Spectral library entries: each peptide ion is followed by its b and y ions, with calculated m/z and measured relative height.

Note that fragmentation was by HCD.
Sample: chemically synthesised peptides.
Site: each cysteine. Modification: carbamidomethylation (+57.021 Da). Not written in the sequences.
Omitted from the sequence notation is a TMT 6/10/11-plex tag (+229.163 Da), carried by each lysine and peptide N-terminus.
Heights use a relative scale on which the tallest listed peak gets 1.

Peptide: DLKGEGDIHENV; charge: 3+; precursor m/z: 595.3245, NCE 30
118.086 / 0.01 y1
232.129 / 0.03 y2
345.197 / 0.02 b1
361.172 / 0.02 y3
408.273 / 0.01 b3++
498.231 / 0.04 y4
501.305 / 0.04 b5++
587.329 / 1.00 b7++
611.315 / 0.06 y5
643.871 / 0.53 b8++
712.401 / 0.15 b9++
776.922 / 0.05 b10++

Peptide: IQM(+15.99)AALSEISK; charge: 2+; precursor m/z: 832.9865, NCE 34
343.254 / 1.00 b1
376.276 / 0.51 y1
463.308 / 0.69 y2
471.313 / 0.64 b2
576.392 / 0.49 y3
618.348 / 0.14 b3
689.385 / 0.14 b4
705.434 / 0.24 y4
760.422 / 0.17 b5
792.466 / 0.95 y5
873.507 / 0.14 b6
905.551 / 0.31 y6
960.539 / 0.04 b7
976.588 / 0.32 y7
1047.625 / 0.27 y8
1089.581 / 0.10 b8
1194.660 / 0.04 y9
1202.665 / 0.05 b9
1289.697 / 0.05 b10
1322.719 / 0.07 y10

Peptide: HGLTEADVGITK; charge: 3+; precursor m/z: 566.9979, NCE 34
269.171 / 0.03 b3++
295.707 / 0.01 y3++
319.695 / 0.09 b4++
367.229 / 0.07 b1
376.276 / 0.25 y1
384.216 / 0.27 b5++
419.735 / 0.15 b6++
424.251 / 0.07 b2
477.248 / 1.00 b7++
477.323 / 0.85 y2
526.782 / 0.05 b8++
537.335 / 0.21 b3
555.293 / 0.13 b9++
590.407 / 0.17 y3
638.382 / 0.10 b4
647.429 / 0.77 y4
746.497 / 0.07 y5
767.425 / 0.09 b5
838.462 / 0.05 b6
861.524 / 0.05 y6
932.561 / 0.01 y7
953.489 / 0.33 b7
1052.557 / 0.03 b8
1109.579 / 0.11 b9

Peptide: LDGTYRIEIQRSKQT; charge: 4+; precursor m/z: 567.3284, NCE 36
120.066 / 0.03 y1
343.254 / 0.04 b1
424.761 / 0.03 y5++
458.281 / 0.55 b2
468.261 / 0.11 b6++
488.790 / 0.04 y6++
515.303 / 0.11 b3
525.633 / 0.07 b11+++
545.333 / 0.32 y7++
589.324 / 0.38 b8++
603.678 / 1.00 y13+++
605.382 / 0.05 y3
609.854 / 0.34 y8++
616.350 / 0.29 b4
642.020 / 0.10 y14+++
645.866 / 0.18 b9++
666.396 / 0.40 y9++
692.414 / 0.11 y4
709.896 / 0.09 b10++
779.414 / 0.10 b5
831.462 / 0.03 b12++

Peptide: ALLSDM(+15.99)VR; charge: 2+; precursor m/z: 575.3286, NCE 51
175.119 / 0.92 y1
274.187 / 0.26 y2
301.207 / 1.00 b1
414.291 / 1.00 b2
527.375 / 0.40 b3
614.407 / 0.17 b4
729.434 / 0.57 b5

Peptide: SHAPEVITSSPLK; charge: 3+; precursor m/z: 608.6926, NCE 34
263.153 / 0.03 b3++
293.710 / 0.22 y3++
311.679 / 0.03 b4++
317.202 / 0.01 b1
337.226 / 0.04 y4++
376.200 / 0.70 b5++
376.276 / 0.22 y1
425.735 / 1.00 b6++
454.261 / 0.08 b2
482.277 / 0.20 b7++
489.360 / 0.11 y2
525.298 / 0.28 b3
532.801 / 0.06 b8++
576.317 / 0.01 b9++
586.413 / 0.53 y3
673.445 / 0.13 y4
751.394 / 0.07 b5
760.477 / 0.13 y5
850.462 / 0.10 b6
861.524 / 0.13 y6
963.546 / 0.04 b7
974.608 / 0.03 y7

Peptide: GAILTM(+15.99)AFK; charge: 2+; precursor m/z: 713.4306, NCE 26
287.192 / 0.18 b1
358.229 / 0.45 b2
376.276 / 0.64 y1
471.313 / 1.00 b3
523.344 / 0.30 y2
584.397 / 0.81 b4
594.381 / 0.34 y3
685.445 / 0.35 b5
741.417 / 0.28 y4
832.480 / 0.23 b6
842.464 / 0.57 y5
903.517 / 0.18 b7
955.548 / 0.51 y6
1068.632 / 0.28 y7
1139.670 / 0.09 y8

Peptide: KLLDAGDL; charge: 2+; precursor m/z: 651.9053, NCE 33
132.102 / 0.02 y1
247.129 / 0.03 y2
464.815 / 0.91 b4++
500.334 / 0.16 b5++
528.845 / 0.14 b6++
586.358 / 1.00 b7++
700.512 / 0.01 b2
813.596 / 0.01 b3
928.623 / 0.02 b4

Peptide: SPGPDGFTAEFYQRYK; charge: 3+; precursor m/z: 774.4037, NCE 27
317.202 / 1.00 b1
376.276 / 0.11 y1
567.319 / 0.44 y6++
683.356 / 0.33 b5
819.927 / 0.78 y11++
1003.004 / 0.67 y15++

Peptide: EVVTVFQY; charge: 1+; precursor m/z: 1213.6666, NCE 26
310.140 / 0.02 y2
359.213 / 0.18 b1
457.208 / 0.03 y3
458.281 / 0.42 b2
557.350 / 0.68 b3
658.397 / 0.71 b4
757.466 / 1.00 b5
904.534 / 0.41 b6
1032.593 / 0.22 b7

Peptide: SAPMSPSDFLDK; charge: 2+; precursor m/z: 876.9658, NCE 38
317.202 / 0.79 b1
376.276 / 1.00 y1
388.239 / 0.75 b2
485.292 / 0.05 b3
491.303 / 0.17 y2
525.787 / 0.02 y7++
604.387 / 0.08 y3
616.333 / 0.14 b4
703.365 / 0.14 b5
751.455 / 0.18 y4
866.482 / 0.03 y5
887.449 / 0.01 b7
953.514 / 0.02 y6
1002.476 / 0.10 b8
1050.567 / 0.14 y7
1137.599 / 0.05 y8
1149.545 / 0.02 b9
1262.629 / 0.01 b10
1268.639 / 0.01 y9
1365.692 / 0.06 y10
1377.656 / 0.03 b11